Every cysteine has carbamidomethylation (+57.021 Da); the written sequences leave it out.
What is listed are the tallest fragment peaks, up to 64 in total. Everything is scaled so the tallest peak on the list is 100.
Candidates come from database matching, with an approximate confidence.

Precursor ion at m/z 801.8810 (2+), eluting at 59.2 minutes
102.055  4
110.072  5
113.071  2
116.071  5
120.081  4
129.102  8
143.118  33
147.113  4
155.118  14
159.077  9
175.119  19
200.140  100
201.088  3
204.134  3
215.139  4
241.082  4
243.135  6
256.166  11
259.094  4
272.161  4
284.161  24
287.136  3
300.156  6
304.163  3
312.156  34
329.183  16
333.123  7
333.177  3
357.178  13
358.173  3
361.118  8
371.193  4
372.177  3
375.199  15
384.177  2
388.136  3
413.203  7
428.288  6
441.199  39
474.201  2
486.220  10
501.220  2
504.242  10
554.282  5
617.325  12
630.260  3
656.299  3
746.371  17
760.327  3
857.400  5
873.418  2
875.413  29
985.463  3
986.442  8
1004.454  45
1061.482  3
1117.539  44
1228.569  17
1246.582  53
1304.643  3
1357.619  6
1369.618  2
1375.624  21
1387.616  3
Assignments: y10 = 1246.582 | y8 = 1004.454 | y9 = 1117.539 | y7 = 875.413 | y11 = 1375.624 | y1 = 175.119 | y6 = 746.371 | b10 = 1228.569 | y3 = 375.199 | y5 = 617.325 | y4 = 504.242 | b8 = 986.442 | internal EL = 243.135 | y11-H2O = 1357.619 | b7 = 857.400 | internal EE-H2O = 241.082 | imm E = 102.055 | internal EE = 259.094 | internal EL-CO = 215.139 | internal EEL = 372.177 | y3-NH3 = 358.173 | y2-NH3 = 287.136 | y2 = 304.163 | internal AE = 201.088 | internal EEE = 388.136 | internal EELE = 501.220
Proposed peptide: RAEELEEELEAER (90%)
Molecular formula: C65H107N19O28
Theoretical neutral mass: 1601.7533 Da
Error: -3.6 ppm
Backbone bonds with an ion: 11 of 12
Observed mass: 1601.747 Da

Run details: The sample analysed here came from Homo sapiens. Recorded for this sample: clinical group: histologically normal; time: adult; material: heart; extract: SDS-PAGE gel protein fractionation; method: gel fractionation, LTQ Orbitrap Velos; fraction: 04. Precursor fragmentation: HCD.